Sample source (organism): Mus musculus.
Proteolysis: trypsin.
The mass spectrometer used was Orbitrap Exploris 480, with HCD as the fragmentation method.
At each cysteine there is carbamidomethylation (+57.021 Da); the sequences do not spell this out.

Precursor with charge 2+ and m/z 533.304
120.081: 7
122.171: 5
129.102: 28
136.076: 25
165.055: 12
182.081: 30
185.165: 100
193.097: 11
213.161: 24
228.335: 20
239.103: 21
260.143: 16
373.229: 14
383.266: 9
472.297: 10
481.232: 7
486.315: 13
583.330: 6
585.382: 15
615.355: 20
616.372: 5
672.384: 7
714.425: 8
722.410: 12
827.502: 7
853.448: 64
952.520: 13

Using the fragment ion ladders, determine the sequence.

Precursor: m/z 533.304; charge: 2+; neutral mass: 1064.593 Da.

Beginning at water plus a proton (19.018), read the y ions from the C-terminus:
y1 182.081: +163.063 = Y
y2 239.103: +57.022 = G
y4 481.232: +242.129 = possibly E + L/I, or K + N (order not shown)
y6 722.410: +241.178 = possibly K + L/I (order not shown)
y7 853.448: +131.038 = M
y8 952.520: +99.072 = V
The last y ion falls 113.08 short of MH+, which corresponds to L/I

With a proton (1.007) as the starting point, the b ladder from the N-terminus reads:
b2 213.161: +212.154 = possibly L/I + V (order not shown)
b4 472.297: +259.136 = possibly K + M (order not shown)
b5 585.382: +113.085 = L/I
b7 827.502: +242.120 = possibly E + L/I, or K + N, or N + Q (order not shown)
From: last b ion; to: whole peptide (MH+ - H2O); difference: 220.09 = possibly G + Y (order not shown)

From b 472.297, y 722.410 and the neutral mass: 128.10 = K

Reading, N- to C-terminus: LVMKL[242.120]GY (unresolved stretches are given as masses). L = Leu or Ile.

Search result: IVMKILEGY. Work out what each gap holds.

LE weighs 242.127, for the gap of 242.120.
Its calculated mass is 1064.594 Da, and the precursor gives 1064.593.

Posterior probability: 0.99
Peak labels:
136.08: Imm-Y
182.08: y1
185.17: a2
213.16: b2
239.10: y2
260.14: int MK
373.23: int MKI
472.30: b4
481.23: y4
486.32: int MKIL
585.38: b5
722.41: y6
827.50: b7
853.45: y7
952.52: y8